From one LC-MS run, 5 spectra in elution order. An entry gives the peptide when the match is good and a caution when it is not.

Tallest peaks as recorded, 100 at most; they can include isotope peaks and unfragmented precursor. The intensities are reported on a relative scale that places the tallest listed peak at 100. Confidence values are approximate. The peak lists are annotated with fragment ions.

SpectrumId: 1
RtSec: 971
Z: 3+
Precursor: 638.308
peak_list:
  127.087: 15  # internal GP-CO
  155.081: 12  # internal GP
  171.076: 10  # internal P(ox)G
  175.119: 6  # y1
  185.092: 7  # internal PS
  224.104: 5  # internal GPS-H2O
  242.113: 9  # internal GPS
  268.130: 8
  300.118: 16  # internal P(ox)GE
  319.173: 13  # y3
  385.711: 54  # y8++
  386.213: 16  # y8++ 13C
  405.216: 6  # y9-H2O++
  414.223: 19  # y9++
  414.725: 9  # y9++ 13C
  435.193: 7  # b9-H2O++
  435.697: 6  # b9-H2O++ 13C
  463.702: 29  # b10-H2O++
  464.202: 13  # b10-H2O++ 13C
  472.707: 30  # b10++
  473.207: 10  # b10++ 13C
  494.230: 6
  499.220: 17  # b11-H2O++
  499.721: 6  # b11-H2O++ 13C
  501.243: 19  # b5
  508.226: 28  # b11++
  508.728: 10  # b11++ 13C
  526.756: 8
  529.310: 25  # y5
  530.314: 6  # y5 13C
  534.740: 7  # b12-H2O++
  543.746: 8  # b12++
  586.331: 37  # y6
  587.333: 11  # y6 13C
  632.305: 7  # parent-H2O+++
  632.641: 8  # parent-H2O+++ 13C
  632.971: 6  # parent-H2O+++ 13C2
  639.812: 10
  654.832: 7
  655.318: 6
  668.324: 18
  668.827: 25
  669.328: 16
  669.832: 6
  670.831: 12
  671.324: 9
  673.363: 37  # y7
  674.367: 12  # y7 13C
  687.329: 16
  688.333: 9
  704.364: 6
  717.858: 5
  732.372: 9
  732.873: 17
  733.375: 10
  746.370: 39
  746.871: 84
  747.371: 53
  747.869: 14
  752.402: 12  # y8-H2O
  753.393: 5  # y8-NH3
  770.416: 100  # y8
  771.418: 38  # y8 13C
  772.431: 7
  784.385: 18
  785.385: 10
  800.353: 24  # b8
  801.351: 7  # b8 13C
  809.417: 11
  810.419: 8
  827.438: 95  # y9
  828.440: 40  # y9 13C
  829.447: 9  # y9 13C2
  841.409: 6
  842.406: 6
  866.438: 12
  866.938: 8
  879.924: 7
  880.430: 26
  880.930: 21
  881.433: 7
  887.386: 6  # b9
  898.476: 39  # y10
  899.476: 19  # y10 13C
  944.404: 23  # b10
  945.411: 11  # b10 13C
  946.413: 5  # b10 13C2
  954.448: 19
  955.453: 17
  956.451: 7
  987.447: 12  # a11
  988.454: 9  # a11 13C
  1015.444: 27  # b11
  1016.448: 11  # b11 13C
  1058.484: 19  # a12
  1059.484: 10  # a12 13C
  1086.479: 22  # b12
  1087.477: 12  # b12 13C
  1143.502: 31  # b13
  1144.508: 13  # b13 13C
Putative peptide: GERGTP(ox)GESGAAGPSGPIGSR
Certainty: low, 55%
Lower-ranked matches: other [low, 45%]

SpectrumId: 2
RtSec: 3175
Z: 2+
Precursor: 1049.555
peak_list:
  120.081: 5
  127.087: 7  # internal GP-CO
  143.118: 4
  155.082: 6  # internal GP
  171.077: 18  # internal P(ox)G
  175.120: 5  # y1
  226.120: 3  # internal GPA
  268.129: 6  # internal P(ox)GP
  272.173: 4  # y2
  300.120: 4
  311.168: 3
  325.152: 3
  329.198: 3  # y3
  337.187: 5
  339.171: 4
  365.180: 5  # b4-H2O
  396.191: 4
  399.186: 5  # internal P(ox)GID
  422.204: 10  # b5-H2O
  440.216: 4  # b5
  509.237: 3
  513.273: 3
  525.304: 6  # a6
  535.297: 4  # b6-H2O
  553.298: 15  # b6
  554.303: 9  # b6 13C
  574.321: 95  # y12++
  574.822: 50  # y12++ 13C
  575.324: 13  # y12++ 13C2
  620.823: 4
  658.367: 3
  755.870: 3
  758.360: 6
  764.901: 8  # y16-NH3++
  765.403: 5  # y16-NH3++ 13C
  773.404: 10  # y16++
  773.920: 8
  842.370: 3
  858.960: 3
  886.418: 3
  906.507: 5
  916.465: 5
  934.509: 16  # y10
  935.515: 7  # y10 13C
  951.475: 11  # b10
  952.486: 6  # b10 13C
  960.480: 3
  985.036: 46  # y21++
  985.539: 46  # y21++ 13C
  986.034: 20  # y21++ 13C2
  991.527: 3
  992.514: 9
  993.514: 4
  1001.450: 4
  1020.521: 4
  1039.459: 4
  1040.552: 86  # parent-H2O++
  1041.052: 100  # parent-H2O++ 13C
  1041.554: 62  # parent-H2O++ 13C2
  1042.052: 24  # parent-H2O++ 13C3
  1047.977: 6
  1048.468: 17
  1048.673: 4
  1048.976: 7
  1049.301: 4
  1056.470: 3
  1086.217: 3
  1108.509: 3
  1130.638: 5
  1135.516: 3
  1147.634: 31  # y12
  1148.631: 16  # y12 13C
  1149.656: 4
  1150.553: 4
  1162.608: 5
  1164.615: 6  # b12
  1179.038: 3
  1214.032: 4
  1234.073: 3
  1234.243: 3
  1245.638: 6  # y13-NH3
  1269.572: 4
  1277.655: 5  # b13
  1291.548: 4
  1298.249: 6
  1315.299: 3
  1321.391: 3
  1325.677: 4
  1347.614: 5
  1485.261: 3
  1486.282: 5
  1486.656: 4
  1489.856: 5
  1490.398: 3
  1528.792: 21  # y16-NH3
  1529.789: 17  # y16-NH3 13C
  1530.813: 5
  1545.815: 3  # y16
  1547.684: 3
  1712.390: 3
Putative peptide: EGPVGLP(ox)GIDGRP(ox)GPIGPAGPR
Certainty: medium, 70%
Lower-ranked matches: other [very low, 30%]

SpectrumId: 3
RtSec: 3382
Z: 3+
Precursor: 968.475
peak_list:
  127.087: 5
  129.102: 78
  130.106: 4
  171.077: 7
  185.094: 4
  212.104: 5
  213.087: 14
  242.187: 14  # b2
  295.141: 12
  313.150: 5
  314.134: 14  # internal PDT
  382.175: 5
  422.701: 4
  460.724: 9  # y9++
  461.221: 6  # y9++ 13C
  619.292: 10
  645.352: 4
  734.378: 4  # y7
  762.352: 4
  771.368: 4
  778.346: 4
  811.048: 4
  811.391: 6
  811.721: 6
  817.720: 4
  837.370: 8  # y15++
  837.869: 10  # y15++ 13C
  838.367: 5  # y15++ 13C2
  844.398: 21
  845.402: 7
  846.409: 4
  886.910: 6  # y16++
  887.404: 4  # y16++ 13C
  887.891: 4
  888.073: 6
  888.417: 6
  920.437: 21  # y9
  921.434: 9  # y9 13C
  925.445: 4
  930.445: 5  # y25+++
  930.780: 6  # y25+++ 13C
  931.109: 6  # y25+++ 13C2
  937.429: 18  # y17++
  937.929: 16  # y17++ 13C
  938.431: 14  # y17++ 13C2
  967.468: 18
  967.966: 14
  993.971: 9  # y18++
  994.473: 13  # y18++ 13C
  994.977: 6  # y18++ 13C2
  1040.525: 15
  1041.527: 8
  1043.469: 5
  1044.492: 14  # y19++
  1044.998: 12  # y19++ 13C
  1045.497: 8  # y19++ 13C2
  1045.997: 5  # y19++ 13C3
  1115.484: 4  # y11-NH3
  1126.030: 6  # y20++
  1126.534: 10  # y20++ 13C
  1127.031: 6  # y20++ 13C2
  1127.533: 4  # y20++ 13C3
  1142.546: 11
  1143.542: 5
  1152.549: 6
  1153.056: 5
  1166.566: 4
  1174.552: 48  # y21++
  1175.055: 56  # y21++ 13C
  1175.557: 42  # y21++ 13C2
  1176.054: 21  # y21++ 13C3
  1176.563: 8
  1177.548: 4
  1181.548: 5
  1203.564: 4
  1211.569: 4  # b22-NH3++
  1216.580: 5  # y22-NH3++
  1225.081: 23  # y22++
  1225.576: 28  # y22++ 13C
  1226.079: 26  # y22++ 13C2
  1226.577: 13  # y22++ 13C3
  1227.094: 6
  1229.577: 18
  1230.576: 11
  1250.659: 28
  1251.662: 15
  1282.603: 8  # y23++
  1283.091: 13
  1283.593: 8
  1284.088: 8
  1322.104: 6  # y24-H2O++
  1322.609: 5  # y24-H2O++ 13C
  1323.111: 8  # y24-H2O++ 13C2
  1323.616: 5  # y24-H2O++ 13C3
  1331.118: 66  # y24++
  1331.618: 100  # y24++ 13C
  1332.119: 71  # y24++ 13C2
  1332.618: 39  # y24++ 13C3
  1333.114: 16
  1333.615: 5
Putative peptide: LKPDTPYTITVYSQYPDGEGGRMTGR as its M+1 isotope
Certainty: high, 99%

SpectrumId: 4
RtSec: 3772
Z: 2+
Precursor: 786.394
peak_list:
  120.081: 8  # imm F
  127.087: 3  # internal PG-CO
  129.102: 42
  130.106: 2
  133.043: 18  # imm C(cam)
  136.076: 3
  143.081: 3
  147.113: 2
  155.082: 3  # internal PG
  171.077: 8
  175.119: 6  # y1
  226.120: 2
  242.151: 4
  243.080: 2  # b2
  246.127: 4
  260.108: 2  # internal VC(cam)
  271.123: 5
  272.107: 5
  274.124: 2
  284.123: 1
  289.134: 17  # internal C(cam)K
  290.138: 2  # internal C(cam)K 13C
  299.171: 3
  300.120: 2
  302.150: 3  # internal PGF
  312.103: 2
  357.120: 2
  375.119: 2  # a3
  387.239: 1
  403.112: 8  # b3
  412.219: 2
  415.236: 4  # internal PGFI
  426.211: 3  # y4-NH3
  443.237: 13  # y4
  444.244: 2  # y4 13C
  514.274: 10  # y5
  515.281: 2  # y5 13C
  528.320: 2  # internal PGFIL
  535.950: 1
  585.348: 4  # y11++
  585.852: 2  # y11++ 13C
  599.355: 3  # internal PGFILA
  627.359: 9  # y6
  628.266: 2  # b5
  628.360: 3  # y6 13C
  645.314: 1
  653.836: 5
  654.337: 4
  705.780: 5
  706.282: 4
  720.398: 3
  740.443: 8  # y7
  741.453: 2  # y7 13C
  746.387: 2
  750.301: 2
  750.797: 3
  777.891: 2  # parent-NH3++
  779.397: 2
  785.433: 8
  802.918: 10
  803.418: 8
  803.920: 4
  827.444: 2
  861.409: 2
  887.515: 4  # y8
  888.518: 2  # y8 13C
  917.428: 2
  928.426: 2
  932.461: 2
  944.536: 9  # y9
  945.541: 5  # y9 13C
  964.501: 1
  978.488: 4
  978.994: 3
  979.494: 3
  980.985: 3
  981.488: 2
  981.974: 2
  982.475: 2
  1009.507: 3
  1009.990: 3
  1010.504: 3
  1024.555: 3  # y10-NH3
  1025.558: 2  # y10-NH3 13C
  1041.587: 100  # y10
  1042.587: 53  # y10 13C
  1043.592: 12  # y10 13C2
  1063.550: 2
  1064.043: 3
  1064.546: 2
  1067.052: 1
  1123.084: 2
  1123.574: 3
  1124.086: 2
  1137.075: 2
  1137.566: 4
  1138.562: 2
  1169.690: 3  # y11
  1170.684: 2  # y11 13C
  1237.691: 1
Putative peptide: C(pyrocam)VC(cam)KPGFILAPNGR
Certainty: medium, 75%
Lower-ranked matches: other [very low, 25%]

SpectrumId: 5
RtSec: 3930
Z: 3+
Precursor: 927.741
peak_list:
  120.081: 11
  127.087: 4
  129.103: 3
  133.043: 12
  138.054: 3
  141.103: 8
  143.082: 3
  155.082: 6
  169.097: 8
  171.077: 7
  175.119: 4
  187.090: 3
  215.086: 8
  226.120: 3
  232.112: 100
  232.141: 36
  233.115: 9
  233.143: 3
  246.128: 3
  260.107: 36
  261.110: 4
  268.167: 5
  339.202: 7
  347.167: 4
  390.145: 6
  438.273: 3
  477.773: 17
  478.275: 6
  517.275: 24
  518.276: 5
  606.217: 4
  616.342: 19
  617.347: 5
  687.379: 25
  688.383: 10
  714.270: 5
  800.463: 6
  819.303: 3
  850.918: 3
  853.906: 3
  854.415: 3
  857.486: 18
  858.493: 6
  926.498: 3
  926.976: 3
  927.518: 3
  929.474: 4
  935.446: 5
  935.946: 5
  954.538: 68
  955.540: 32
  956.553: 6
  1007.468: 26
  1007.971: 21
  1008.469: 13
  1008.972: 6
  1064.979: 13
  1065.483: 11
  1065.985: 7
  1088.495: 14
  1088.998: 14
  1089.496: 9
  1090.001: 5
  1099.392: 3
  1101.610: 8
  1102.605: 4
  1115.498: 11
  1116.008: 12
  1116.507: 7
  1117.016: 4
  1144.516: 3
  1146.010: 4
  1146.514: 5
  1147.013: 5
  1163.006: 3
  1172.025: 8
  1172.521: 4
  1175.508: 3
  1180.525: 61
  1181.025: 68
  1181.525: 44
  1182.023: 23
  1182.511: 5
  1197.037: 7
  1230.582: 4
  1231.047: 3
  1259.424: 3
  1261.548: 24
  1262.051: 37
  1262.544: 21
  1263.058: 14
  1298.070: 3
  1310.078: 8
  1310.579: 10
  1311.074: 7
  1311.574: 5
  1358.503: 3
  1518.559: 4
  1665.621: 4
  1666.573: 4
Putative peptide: unassigned

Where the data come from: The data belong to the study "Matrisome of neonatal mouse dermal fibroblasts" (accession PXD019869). The sample analysed here came from Mus musculus. Fibroblast-derived ECM decellularized (Triton X-100, ammonium hydroxide), solubilized in 8 M urea/DTT, deglycosylated, Lys-C/trypsin digested; nanoLC C18 120-min gradient, Orbitrap Velos Pro, data-dependent top-10 HCD. The sample: material: extracellular matrix deposited by neonatal dermal fibroblasts; genotype: wild type; extract: decellularized matrix, urea solubilized, deglycosylated, Lys-C/trypsin digest. The digesting enzyme was trypsin. Source instrument: LTQ Orbitrap Velos.